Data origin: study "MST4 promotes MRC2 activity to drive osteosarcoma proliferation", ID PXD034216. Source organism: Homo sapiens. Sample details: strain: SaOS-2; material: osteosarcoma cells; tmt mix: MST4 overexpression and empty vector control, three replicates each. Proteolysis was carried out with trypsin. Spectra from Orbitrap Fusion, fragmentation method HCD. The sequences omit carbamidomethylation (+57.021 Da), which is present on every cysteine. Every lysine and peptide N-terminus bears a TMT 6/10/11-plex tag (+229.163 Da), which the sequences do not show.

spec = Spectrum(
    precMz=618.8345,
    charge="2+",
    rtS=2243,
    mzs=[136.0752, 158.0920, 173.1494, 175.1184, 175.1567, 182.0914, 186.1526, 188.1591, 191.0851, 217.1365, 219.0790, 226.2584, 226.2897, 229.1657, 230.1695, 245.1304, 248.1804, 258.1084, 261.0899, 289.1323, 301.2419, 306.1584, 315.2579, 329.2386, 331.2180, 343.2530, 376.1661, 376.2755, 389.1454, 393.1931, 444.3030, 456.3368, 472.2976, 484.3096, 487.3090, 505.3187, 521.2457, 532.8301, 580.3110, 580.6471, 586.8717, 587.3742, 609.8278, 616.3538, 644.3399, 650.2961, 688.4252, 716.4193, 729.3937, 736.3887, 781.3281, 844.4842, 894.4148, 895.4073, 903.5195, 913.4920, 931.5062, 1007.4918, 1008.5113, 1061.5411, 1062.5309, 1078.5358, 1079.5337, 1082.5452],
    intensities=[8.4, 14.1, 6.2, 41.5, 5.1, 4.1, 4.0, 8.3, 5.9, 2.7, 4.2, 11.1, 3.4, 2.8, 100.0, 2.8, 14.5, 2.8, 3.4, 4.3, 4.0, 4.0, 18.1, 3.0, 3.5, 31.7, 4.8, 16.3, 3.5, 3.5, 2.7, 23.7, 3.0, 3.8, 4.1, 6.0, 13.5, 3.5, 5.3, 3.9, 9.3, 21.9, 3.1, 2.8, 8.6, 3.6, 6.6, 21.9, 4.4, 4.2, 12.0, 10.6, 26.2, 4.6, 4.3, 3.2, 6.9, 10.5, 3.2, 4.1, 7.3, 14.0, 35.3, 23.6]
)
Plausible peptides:
* IIMEQSMR: 99%
Modifications: only the fixed ones; Molecular formula: C49[13C]4H94N13[15N]O15S2; Error: -2.0 ppm; Bonds covered: 7 of 7; Protein match: E3 ubiquitin-protein ligase RNF213 (RNF213, Q63HN8); Residues: 1780-1787; Taxon: Homo sapiens; Precursor neutral mass: 1235.654 Da; Stretches of unproven order: none
Labelled peaks: y1-NH3+ = 158.0920, y1+ = 175.1184, internal SM-CO = 191.0851, internal IM-CO = 217.1365, internal SM = 219.0790, tag ion = 230.1695, internal IM = 245.1304, internal EQ = 258.1084, internal ME = 261.0899, y2-NH3+ = 289.1323, y2+ = 306.1584, a1+ = 315.2579, b1+ = 343.2530, y3-NH3+ = 376.1661, internal MEQ = 389.1454, y3+ = 393.1931, b2+ = 456.3368, y4+ = 521.2457, b3+ = 587.3742, precursor-H2O++ = 609.8278, y5+ = 650.2961, a4+ = 688.4252, b4+ = 716.4193, y6+ = 781.3281, b5+ = 844.4842, y7+ = 894.4148, a6+ = 903.5195, b6-H2O+ = 913.4920, b6+ = 931.5062